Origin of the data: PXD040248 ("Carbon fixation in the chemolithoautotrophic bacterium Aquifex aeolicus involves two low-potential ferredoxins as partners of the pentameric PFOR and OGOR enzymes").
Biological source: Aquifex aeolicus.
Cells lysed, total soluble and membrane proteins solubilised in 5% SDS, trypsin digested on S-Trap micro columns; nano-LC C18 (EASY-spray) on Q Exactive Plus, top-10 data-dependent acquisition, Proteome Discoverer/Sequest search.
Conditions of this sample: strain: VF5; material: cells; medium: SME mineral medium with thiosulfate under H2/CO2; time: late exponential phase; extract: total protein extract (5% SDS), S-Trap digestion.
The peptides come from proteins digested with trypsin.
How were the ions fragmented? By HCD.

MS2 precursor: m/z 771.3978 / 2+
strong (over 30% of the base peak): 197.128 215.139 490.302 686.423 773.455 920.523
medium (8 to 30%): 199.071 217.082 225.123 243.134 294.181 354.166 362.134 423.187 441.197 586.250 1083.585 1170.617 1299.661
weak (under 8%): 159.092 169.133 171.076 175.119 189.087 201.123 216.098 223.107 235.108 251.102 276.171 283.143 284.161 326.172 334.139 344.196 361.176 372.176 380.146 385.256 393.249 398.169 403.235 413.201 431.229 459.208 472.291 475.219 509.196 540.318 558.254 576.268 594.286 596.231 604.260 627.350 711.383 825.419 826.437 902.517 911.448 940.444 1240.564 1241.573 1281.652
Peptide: EIESYFSPVPVFK (99%)
Mods: none; Chemical formula: C75H108N14O21; Precursor error: -0.2 ppm; Backbone bonds with an ion: 9 of 12; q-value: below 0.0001; Protein's organism: Aquifex aeolicus; Residues the ladder does not order: E1-I2, P8-V9, F12-K13
Ion assignments: 294.181 -> y2, 393.249 -> y3, 490.302 -> y4, 686.423 -> y6, 773.455 -> y7, 920.523 -> y8, 1083.585 -> y9, 1170.617 -> y10, 1299.661 -> y11, 243.134 -> b2, 372.176 -> b3, 459.208 -> b4, 276.171 -> y2-H2O, 472.291 -> y4-H2O, 902.517 -> y8-H2O, 1281.652 -> y11-H2O, 225.123 -> b2-H2O, 354.166 -> b3-H2O, 441.197 -> b4-H2O, 604.260 -> b5-H2O, 215.139 -> a2, 169.133 -> PV-CO internal, 189.087 -> ES-CO internal, 197.128 -> PV internal, 199.071 -> ES-H2O internal, 217.082 -> ES internal, 223.107 -> SY-CO internal, 235.108 -> FS internal, 251.102 -> SY internal, 284.161 -> SPV internal, 344.196 -> PVF internal, 362.134 -> ESY-H2O internal, 380.146 -> ESY internal, 398.169 -> SYF internal, 431.229 -> FSPV internal, 540.318 -> PVPVF internal
Likely also present: TNTYYNSLINWDNPNDPIR (3+, m/z 770.69): 175.119 -> y1, 216.098 -> b2, 385.256 -> y3, 825.419 -> y7, 940.444 -> y8, 1240.564 -> y10